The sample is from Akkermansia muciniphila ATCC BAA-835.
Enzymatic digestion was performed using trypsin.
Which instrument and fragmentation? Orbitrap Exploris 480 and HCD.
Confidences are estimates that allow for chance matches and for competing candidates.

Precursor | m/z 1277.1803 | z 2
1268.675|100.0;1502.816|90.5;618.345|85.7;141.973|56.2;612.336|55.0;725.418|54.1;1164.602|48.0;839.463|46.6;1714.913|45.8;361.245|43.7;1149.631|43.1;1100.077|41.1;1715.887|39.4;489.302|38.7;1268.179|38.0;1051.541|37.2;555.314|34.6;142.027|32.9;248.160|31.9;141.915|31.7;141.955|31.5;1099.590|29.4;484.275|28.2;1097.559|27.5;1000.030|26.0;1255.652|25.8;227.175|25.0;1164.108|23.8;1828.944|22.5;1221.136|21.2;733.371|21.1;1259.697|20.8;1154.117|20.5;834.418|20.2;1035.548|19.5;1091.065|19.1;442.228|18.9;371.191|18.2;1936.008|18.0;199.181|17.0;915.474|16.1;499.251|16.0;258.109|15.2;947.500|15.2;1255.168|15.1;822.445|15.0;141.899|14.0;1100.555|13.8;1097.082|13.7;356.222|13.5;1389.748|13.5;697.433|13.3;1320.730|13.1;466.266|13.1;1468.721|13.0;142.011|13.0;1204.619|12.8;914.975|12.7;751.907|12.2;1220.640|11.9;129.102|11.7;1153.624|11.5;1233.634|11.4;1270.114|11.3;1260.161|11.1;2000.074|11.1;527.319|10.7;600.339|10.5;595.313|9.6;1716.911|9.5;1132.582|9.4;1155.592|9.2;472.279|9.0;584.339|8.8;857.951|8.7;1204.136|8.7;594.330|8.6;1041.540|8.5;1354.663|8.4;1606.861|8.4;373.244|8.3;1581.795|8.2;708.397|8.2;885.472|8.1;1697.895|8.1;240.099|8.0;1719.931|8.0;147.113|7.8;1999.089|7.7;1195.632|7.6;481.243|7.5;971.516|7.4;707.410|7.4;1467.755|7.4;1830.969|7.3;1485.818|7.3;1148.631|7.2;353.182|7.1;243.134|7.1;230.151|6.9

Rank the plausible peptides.
- ILEQAGINPDIRTGQLTDEQLTK: almost certain, 99%

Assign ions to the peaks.
147.113 [y1], 248.160 [y2], 361.245 [y3], 489.302 [y4], 618.345 [y5], 733.371 [y6], 834.418 [y7], 947.500 [y8], 1132.582 [y10], 1233.634 [y11], 1389.748 [y12], 1502.816 [y13], 751.907 [y13++], 1714.913 [y15], 857.951 [y15++], 1828.944 [y16], 914.975 [y16++], 971.516 [y17++], 1000.030 [y18++], 1035.548 [y19++], 1099.590 [y20++], 1164.108 [y21++], 1220.640 [y22++], 227.175 [b2], 356.222 [b3], 484.275 [b4], 555.314 [b5], 612.336 [b6], 725.418 [b7], 839.463 [b8], 1051.541 [b10], 1320.730 [b12], 1606.861 [b15], 1719.931 [b16], 1936.008 [b18], 1204.136 [b22++], 129.102 [y1-H2O], 230.151 [y2-H2O], 472.279 [y4-NH3], 600.339 [y5-H2O], 1697.895 [y15-NH3], 1091.065 [y20-NH3++], 1155.592 [y21-NH3++], 466.266 [b4-H2O], 594.330 [b6-H2O], 595.313 [b6-NH3], 707.410 [b7-H2O], 708.397 [b7-NH3], 822.445 [b8-NH3], 1195.632 [b22-NH3++], 199.181 [a2], 527.319 [a5], 584.339 [a6], 1268.179 [p-H2O++], 1268.675 [p-NH3++], 240.099 [int EQ-H2O], 243.134 [int LE], 258.109 [int EQ], 353.182 [int LEQ-H2O], 371.191 [int LEQ], 442.228 [int LEQA], 915.474 [y16++ M+1], 1164.602 [y21++ M+1], 1221.136 [y22++ M+1]

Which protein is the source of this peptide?
Small ribosomal subunit protein uS13 (rpsM, B2UNG5), residues 33 to 55.

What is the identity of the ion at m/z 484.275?
Peak at m/z 484.275, assigned b4: the first 4 residues (ILEQ), charge 1+.